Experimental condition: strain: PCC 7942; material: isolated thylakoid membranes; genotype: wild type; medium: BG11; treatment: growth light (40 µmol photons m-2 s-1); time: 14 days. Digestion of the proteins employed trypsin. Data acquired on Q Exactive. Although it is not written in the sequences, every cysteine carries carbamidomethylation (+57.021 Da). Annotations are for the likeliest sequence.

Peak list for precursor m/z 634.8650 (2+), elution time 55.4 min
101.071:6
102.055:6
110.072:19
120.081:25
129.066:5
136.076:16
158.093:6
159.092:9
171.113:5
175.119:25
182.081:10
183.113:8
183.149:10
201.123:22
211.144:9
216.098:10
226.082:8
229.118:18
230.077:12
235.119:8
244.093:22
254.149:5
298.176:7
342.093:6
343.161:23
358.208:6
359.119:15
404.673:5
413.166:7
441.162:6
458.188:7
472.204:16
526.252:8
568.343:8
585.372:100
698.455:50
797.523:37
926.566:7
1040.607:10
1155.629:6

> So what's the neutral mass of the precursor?
1267.715 Da [(m/z − 1.00728) × 2].

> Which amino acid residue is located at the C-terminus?
Residue: arginine (R).

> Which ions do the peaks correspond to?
[(175.119, "y1 +R"), (585.372, "y5"), (698.455, "y6 +I"), (797.523, "y7 +V"), (926.566, "y8 +E"), (1040.607, "y9 +N"), (1155.629, "y10 +D"), (229.118, "b2 +LD"), (343.161, "b3 +N"), (472.204, "b4 +E"), (158.093, "y1-NH3"), (358.208, "y3-NH3"), (568.343, "y5-NH3"), (201.123, "a2"), (183.149, "int(IP-CO)"), (211.144, "int(IP)"), (216.098, "int(NE-CO)"), (226.082, "int(NE-H2O)"), (230.077, "int(DN)"), (244.093, "int(NE)"), (298.176, "int(PIS)"), (359.119, "int(DNE)"), (458.188, "int(DNEV)"), (102.055, "Imm-E")]

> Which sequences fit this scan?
{"LDNEVIPISLR": 0.99}

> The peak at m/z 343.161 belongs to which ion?
m/z 343.161 corresponds to b3, i.e. the first 3 residues (LDN), charge 1+.